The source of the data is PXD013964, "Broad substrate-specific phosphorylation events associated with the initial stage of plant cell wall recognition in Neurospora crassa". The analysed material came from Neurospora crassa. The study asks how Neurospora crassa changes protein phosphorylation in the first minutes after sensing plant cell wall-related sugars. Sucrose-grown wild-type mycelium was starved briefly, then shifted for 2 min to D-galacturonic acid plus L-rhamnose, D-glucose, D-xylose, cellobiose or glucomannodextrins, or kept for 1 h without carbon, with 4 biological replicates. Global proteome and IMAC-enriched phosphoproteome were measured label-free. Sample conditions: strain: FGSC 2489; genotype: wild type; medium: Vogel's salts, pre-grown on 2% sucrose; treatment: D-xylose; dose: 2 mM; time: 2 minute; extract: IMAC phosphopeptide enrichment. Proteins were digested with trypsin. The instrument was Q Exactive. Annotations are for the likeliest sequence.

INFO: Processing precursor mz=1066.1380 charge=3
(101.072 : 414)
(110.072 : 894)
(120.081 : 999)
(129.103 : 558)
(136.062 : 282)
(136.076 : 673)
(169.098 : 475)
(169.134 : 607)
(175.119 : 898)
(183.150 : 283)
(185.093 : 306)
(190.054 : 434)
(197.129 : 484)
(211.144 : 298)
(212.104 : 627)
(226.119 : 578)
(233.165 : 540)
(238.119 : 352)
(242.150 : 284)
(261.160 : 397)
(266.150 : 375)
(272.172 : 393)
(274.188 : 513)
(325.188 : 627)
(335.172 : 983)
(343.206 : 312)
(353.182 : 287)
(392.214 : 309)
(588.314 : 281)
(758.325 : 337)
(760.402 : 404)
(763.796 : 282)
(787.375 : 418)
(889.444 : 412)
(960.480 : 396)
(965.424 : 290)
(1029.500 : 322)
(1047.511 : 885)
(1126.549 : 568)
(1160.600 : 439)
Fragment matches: 120.081 (immonium F) | 175.119 (y1) | 110.072 (immonium H) | 1047.511 (y11) | 136.076 (immonium Y) | 169.134 (PV-CO internal) | 233.165 (a2) | 197.129 (PV internal) | 169.098 (PA internal) | 1160.600 (y12) | 787.375 (b15-H3PO4(2+)) | 889.444 (y9) | 760.402 (y8) | 261.160 (b2) | 960.480 (y10) | 266.150 (PPA internal) | 1029.500 (y11-H2O) | 343.206 (y3) | 588.314 (y6)
Candidate sequences:
1. IFPPAS[+79.9663]PVTENDADHDSYLSAETASGTPAR: 55%
2. IFPPASPVTENDADHDS[+79.9663]YLSAETASGTPAR: 20%
3. IFPPASPVT[+79.9663]ENDADHDSYLSAETASGTPAR: 10%
4. IFPPASPVTENDADHDSY[+79.9663]LSAETASGTPAR: 5%
The peaks do not settle the modification site.